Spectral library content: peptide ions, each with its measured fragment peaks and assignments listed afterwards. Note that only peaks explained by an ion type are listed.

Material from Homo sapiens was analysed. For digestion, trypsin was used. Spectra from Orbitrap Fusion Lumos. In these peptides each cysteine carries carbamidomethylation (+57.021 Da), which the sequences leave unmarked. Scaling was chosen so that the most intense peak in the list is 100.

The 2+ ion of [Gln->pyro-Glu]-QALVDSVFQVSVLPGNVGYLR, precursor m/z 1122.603
276.1349 <5> "internal FQ", 328.1847 <5> "internal LVD", 367.2349 <13> "a4", 375.2020 <4> "internal VFQ",
395.2289 <29> "b4", 510.2555 <28> "b5", 579.2771 <20> "b6-H2O", 597.2878 <14> "b6",
678.3450 <40> "b7-H2O", 696.3541 <10> "b7", 843.4196 <8> "b8", 875.4722 <100> "y8",
988.5578 <45> "y9", 1070.5548 <13> "b10", 1087.6261 <11> "y10", 1174.6537 <47> "y11",
1273.7152 <15> "y12", 1401.7812 <12> "y13", 1548.8406 <15> "y14"
Est. probability: 99%

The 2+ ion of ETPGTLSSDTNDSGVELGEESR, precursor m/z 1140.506
175.1182 <7> "y1", 238.1181 <19> "internal TPG-H2O", 256.1288 <27> "internal TPG", 262.1503 <17> "y2",
369.2120 <10> "internal PGTL", 391.1944 <12> "y3", 456.2434 <9> "internal PGTLS", 468.2084 <9> "b5-H2O",
577.2580 <35> "y5", 599.3052 <5> "b6", 690.3429 <32> "y6", 819.3858 <32> "y7",
918.4604 <7> "y8", 919.4688 <8> "y8 isotope", 975.4781 <19> "y9", 1016.4601 <22> "y20-H2O++",
1025.4637 <100> "y20++", 1062.5076 <36> "y10", 1177.5336 <19> "y11", 1291.5780 <19> "y12",
1392.6285 <36> "y13", 1507.6541 <24> "y14", 1594.6840 <34> "y15", 1664.7023 <8> "y16-NH3",
1681.7113 <64> "y16", 1794.8013 <17> "y17"
Est. probability: 99%